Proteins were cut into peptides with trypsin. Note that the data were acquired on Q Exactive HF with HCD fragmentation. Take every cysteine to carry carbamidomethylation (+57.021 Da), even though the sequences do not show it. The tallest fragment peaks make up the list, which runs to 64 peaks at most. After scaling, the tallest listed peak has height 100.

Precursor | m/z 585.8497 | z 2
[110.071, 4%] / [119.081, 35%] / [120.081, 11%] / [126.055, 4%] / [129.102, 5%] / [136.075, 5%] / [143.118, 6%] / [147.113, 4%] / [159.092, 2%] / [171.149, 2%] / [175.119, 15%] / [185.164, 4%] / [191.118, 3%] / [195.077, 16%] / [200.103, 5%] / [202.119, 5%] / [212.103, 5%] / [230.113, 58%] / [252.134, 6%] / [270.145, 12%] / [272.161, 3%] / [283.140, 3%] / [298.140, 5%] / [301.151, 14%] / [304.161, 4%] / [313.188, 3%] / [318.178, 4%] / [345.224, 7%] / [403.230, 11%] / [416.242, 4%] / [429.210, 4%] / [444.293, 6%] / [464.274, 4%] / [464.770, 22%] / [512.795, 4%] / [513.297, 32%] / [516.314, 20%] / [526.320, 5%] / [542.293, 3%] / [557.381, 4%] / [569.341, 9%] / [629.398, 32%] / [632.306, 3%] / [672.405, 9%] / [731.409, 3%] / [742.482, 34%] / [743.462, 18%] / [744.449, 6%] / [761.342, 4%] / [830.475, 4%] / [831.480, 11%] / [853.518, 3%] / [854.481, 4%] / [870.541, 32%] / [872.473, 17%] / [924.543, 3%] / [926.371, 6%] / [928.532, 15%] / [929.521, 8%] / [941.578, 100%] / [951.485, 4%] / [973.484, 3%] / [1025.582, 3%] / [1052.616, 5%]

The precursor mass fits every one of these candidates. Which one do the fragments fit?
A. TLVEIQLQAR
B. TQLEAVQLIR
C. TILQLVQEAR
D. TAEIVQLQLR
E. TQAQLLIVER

E, peptide TQAQLLIVER.

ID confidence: 90%
Ions assigned:
m/z 175.119: y1+
m/z 200.103: int(QA)
m/z 202.119: a2+
m/z 212.103: b2-H2O+
m/z 230.113: b2+
m/z 283.140: b3-H2O+
m/z 301.151: b3+
m/z 304.161: y2+
m/z 313.188: int(AQL)
m/z 403.230: y3+
m/z 429.210: b4+
m/z 516.314: y4+
m/z 526.320: y9-H2O++
m/z 542.293: b5+
m/z 629.398: y5+
m/z 742.482: y6+
m/z 853.518: y7-NH3+
m/z 870.541: y7+
m/z 924.543: y8-NH3+
m/z 941.578: y8+
m/z 1052.616: y9-NH3+